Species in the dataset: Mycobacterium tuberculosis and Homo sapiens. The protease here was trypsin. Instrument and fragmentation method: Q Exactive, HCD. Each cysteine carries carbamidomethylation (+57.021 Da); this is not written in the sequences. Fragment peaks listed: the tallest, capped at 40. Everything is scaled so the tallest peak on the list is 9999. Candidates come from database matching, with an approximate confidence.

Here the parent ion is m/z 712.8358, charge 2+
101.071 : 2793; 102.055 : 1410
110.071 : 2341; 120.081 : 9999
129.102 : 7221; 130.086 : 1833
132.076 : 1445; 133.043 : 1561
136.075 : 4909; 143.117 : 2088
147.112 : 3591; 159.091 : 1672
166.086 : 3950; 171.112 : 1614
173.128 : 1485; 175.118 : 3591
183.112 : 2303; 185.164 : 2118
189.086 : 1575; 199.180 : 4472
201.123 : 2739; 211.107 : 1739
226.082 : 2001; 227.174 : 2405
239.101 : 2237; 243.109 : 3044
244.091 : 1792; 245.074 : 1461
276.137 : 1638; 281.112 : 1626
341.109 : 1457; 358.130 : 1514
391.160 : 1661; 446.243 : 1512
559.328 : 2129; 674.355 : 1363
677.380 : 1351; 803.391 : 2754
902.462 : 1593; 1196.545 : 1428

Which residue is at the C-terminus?
Residue: phenylalanine (F).

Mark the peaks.
166.086 -> y1, 281.112 -> y2, 276.137 -> b2, 446.243 -> b4, 559.328 -> b5, 674.355 -> b6, 803.391 -> b7, 902.462 -> b8, 391.160 -> y3-H2O, 101.071 -> immonium Q, 102.055 -> immonium E, 120.081 -> immonium F

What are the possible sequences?
M[Oxidation]KGLIDEVNQDF (prob. 99%)

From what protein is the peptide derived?
Fibrinogen alpha chain (FGA, P02671, Homo sapiens), residues 70 to 81.

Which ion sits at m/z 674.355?
At m/z 674.355 the ion is b6, which denotes the first 6 residues (MKGLID), charge 1+.

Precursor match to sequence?
Calculated m/z: 712.8399; error: -5.8 ppm.